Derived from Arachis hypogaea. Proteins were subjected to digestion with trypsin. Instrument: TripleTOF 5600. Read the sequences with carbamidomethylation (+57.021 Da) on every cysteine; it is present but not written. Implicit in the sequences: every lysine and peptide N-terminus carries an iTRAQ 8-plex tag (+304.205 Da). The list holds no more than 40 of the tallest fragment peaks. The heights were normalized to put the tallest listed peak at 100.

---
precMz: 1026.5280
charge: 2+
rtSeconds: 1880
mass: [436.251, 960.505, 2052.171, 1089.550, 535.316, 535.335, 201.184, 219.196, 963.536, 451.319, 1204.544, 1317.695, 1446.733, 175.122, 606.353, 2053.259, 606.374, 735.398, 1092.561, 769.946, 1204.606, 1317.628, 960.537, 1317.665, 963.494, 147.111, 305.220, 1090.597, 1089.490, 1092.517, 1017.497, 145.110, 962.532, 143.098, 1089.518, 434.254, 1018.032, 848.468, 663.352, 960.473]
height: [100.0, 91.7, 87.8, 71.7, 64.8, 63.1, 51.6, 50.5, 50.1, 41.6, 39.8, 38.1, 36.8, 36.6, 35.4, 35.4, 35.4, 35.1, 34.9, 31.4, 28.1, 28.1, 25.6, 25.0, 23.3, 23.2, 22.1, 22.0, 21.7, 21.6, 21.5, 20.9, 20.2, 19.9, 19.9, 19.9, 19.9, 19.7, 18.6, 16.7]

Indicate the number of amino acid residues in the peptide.
Number of residues: 15.

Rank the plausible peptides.
MVAELDEPAEQNFVR
Confidence: near certain

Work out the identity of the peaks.
175.122 y(1); 663.352 y(5); 960.505 y(8); 1089.518 y(9); 1204.544 y(10); 1317.628 y(11); 436.251 b(1); 535.316 b(2); 606.353 b(3); 735.398 b(4); 848.468 b(5); 963.494 b(6); 1092.561 b(7); 1017.497 parent-H2O^2+

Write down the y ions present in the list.
y1, y5, y8, y9, y10 and y11.